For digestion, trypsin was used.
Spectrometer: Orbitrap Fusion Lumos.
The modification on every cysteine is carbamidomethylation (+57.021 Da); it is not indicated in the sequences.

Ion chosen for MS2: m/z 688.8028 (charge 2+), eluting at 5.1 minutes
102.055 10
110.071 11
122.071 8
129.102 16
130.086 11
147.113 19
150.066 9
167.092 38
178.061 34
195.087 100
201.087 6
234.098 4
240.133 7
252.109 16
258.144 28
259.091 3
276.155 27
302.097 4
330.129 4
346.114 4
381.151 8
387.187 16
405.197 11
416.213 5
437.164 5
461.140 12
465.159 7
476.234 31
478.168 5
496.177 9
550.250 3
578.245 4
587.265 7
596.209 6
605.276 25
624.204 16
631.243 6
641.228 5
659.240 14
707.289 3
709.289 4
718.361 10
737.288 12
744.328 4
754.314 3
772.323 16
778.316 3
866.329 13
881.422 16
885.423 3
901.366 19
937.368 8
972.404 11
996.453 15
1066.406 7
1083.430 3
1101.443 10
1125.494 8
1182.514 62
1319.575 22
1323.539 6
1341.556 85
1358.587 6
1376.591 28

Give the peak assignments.
y1 (147.113), y2 (276.155), y3 (405.197), y4 (476.234), y5 (605.276), y6 (718.361), y7 (881.422), y8 (996.453), y9 (1125.494), y10 (1182.514), y11 (1319.575), b2 (195.087), b3 (252.109), b4 (381.151), b5 (496.177), b6 (659.240), b7 (772.323), b8 (901.366), b9 (972.404), b10 (1101.443), y1-H2O (129.102), y1-NH3 (130.086), y2-H2O (258.144), y3-H2O (387.187), y5-H2O (587.265), b3-H2O (234.098), b5-H2O (478.168), b6-H2O (641.228), b7-H2O (754.314), b10-H2O (1083.430), a2 (167.092), a6 (631.243), a7 (744.328), precursor (1376.591), EA internal (201.087), EE internal (259.091), GED internal (302.097), EAE internal (330.129), GEDY internal (465.159), immonium E (102.055), immonium H (110.071)

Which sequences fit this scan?
GHGEDYIEAEEK (confident, 99%)

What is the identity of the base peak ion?
Peak at m/z 195.087, assigned b2: the first 2 residues (GH), charge 1+.

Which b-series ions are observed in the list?
b2, b3, b4, b5, b6, b7, b8, b9 and b10.

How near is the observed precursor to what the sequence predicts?
Error in ppm: +1.3 (calculated m/z 688.8019).

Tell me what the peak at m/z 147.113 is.
m/z 147.113 is due to y1, that is, the last residue (K), charge 1+.